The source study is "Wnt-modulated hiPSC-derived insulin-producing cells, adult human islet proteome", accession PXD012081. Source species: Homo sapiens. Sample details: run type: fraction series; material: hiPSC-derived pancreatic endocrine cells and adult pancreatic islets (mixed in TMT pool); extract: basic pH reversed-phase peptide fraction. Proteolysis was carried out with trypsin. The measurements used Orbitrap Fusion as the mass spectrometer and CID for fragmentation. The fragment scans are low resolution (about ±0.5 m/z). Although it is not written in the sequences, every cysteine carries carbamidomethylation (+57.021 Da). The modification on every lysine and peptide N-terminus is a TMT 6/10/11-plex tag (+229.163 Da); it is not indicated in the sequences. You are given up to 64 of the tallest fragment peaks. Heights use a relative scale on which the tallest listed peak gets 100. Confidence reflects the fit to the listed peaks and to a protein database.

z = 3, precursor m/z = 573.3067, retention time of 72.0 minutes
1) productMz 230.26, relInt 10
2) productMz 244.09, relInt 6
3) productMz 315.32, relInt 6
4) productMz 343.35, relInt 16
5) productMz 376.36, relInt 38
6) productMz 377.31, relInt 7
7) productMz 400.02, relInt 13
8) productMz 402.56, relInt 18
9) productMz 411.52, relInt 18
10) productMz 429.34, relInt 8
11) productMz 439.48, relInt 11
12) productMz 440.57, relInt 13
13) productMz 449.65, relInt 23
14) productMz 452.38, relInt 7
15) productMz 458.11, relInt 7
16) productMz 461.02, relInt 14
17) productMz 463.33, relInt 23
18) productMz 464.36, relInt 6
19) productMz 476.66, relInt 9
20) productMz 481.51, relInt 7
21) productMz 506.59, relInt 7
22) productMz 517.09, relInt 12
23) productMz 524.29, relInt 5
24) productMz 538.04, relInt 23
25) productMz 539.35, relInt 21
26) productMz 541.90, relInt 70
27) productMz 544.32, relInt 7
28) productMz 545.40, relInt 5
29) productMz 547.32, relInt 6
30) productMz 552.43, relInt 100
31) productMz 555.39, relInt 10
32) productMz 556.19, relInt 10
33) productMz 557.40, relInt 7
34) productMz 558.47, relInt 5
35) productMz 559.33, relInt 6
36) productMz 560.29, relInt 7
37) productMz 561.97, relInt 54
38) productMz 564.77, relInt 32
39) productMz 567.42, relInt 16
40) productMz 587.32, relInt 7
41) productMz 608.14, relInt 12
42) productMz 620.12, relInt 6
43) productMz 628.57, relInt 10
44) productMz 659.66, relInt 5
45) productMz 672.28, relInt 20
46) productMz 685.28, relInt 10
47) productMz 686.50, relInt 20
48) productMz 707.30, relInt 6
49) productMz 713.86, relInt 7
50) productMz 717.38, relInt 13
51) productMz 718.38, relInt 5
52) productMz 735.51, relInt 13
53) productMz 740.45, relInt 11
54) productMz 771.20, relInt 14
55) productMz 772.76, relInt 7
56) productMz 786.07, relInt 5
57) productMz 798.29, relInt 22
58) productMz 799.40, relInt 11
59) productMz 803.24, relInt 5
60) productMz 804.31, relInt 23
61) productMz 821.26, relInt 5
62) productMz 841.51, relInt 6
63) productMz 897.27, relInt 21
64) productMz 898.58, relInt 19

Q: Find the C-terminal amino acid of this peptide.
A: Lysine, i.e. K.

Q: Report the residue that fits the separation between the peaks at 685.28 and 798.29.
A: Between the peaks lies a gap of 113.01, matching leucine or isoleucine (L/I), for which the residue mass is 113.08.

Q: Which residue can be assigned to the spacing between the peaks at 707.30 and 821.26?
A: The match is asparagine (N): gap 113.96, residue mass 114.04.

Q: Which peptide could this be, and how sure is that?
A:
1) EYYLVNEDSK, 0.99

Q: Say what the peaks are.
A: 376.36 = y1; 377.31 = y1 isotope; 411.52 = y5++; 449.65 = b5++; 461.02 = y6++; 463.33 = y2; 464.36 = y2 isotope; 560.29 = y3-H2O; 561.97 = b7-H2O++; 567.42 = precursor-H2O+++; 628.57 = b8++; 685.28 = b3; 707.30 = y4; 798.29 = b4; 799.40 = b4 isotope; 821.26 = y5; 897.27 = b5

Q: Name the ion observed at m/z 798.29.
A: Ion: b4. m/z: 798.29. Corresponds to the first 4 residues (EYYL), charge 1+.

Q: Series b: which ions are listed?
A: b3, b4, b5 and b8.

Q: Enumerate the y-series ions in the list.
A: y1, y2, y4, y5 and y6.

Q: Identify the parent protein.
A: FRAS1-related extracellular matrix protein 2 (FREM2, Q5SZK8), residues 1776 to 1785.